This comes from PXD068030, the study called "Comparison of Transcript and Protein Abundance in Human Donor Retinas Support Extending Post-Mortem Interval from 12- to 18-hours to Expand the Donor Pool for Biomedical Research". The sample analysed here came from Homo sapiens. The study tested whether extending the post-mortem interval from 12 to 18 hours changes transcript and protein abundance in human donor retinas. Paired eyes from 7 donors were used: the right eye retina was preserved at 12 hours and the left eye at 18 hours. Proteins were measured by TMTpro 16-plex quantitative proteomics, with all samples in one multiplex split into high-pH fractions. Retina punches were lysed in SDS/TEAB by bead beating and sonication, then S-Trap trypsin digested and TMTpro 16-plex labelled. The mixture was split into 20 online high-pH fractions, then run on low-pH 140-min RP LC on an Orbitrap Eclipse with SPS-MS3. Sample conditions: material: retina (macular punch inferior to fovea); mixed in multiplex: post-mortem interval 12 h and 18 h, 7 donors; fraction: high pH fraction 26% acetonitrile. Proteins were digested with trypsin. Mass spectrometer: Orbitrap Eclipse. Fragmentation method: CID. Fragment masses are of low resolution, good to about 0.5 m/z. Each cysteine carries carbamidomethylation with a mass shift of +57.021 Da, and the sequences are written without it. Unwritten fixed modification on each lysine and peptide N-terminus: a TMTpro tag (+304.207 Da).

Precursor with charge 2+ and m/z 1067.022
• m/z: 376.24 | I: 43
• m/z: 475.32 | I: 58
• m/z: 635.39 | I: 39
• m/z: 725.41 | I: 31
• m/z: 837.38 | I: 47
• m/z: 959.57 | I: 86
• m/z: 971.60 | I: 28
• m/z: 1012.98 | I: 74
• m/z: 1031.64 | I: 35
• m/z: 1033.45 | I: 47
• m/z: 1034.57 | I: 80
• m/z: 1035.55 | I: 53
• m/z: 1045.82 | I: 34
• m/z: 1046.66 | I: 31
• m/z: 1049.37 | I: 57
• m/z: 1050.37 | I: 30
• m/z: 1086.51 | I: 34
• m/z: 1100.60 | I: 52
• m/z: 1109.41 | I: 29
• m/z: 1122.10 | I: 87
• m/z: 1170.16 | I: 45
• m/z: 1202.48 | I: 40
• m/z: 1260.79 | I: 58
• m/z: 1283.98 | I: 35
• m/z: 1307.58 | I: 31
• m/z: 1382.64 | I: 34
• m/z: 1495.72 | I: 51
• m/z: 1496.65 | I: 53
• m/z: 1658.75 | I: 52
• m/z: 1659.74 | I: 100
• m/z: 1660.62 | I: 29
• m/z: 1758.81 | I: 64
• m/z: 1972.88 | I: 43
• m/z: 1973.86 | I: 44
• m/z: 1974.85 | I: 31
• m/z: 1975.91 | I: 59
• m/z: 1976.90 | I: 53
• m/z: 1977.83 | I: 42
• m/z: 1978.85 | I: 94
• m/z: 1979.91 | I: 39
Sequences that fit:
- AVYSTNCPVWEEAFR (prob. 99%)
Formula: C90[13C]7H142N22[15N]2O28S
Theoretical neutral mass: 2132.0322 Da
Share of listed intensity explained: 24%
Cleavages seen: 7 of 14
Species: Homo sapiens
Observed mass: 2132.029 Da
Residues whose order the peaks leave open: N6-C7, P8-V9, W10-R15
Assignments: 376.24 -> b1, 475.32 -> b2, 725.41 -> b4, 837.38 -> y6, 1033.45 -> y8, 1100.60 -> b7, 1307.58 -> y10, 1495.72 -> y12, 1496.65 -> y12 M+1, 1658.75 -> y13